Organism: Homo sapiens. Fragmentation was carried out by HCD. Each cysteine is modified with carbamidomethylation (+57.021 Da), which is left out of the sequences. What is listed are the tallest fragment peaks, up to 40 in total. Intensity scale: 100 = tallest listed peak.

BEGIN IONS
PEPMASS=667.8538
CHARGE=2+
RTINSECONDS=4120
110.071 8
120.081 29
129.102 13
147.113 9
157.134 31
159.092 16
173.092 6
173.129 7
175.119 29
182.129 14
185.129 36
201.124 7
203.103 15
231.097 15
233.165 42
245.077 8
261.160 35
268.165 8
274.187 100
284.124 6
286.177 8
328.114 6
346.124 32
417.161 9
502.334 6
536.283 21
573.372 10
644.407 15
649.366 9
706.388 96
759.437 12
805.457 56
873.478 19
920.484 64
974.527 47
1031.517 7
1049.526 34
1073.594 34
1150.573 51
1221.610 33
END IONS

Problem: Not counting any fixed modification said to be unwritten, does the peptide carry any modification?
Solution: Nope.

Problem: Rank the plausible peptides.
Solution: IATEDVGIFDVR
Confidence: very high, 99%

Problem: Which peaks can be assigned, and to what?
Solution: 120.081 immonium F, 157.134 a2+, 173.092 int(AT), 175.119 y1+, 185.129 b2+, 203.103 int(TE-CO), 231.097 int(TE), 233.165 int(IF-CO), 245.077 int(ED), 261.160 int(IF), 268.165 b3-H2O+, 274.187 y2+, 286.177 b3+, 328.114 int(TED-H2O), 346.124 int(TED), 417.161 int(ATED), 536.283 y4+, 649.366 y5+, 706.388 y6+, 805.457 y7+, 920.484 y8+, 1031.517 y9-H2O+, 1049.526 y9+, 1150.573 y10+, 1221.610 y11+

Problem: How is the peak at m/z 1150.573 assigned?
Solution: That's y10+ at m/z 1150.573, in other words the last 10 residues (TEDVGIFDVR), charge 1+.

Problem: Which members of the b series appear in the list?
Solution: b2 and b3.